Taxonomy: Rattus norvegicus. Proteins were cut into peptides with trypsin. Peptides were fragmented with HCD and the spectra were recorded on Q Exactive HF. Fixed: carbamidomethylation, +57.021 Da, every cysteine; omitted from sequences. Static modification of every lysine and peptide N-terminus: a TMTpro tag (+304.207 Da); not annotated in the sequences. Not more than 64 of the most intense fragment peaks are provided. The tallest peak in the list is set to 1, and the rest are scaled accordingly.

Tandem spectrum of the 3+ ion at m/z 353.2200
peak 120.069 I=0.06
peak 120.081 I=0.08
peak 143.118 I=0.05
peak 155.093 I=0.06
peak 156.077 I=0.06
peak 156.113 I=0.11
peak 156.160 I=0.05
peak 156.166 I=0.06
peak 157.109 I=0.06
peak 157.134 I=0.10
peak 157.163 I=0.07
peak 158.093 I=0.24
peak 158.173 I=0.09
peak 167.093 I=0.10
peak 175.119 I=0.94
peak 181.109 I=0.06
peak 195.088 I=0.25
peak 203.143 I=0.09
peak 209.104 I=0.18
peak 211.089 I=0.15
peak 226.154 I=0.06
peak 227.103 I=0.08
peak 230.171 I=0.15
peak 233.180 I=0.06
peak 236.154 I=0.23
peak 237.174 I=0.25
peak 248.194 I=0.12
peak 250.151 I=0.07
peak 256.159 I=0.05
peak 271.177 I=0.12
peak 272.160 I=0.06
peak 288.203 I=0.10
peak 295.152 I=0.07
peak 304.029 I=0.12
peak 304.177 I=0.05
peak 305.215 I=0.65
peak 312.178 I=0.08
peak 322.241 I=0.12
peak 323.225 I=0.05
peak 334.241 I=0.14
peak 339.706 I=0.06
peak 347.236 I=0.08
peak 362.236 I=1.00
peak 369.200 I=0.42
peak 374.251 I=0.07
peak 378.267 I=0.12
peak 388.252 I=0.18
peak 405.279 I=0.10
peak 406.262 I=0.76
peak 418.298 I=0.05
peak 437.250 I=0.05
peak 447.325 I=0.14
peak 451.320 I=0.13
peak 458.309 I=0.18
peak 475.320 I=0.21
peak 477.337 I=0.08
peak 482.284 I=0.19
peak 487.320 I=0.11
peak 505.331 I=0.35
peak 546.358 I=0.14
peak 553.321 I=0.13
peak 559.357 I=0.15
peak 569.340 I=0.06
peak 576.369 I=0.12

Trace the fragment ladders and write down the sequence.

Neutral precursor mass: 1056.638 Da, from m/z 353.2200 at charge 3+.

The y ions, taken from the C-terminus, build up from water plus a proton (19.018):
y1 175.119: +156.101 = R
y2 312.178: +137.059 = H
y3 369.200: +57.022 = G
y4 482.284: +113.084 = L/I
y5 553.321: +71.037 = A
Intact peptide (MH+) less the final y ion: 504.32 = maybe L/I + S, or T + V, after taking off the terminal +304.21; order not shown

b series (read from the N-terminus; start 1.007, a proton):
b1 406.262: +405.255 = T with the terminal +304.21
b2 505.331: +99.069 = V
b3 576.369: +71.038 = A

Match: TVALGHR, calculated mass 1056.636 Da. The masses do not tell L from I, so that choice is not read from the ladders.

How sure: firm
Annotated peaks:
| m/z | ion |
|---|---|
| 175.119 | y1+ |
| 312.178 | y2+ |
| 369.200 | y3+ |
| 482.284 | y4+ |
| 553.321 | y5+ |
| 406.262 | b1+ |
| 505.331 | b2+ |
| 576.369 | b3+ |
| 157.109 | y1-H2O+ |
| 158.093 | y1-NH3+ |
| 295.152 | y2-NH3+ |
| 487.320 | b2-H2O+ |
| 378.267 | a1+ |
| 477.337 | a2+ |
| 305.215 | whole tag |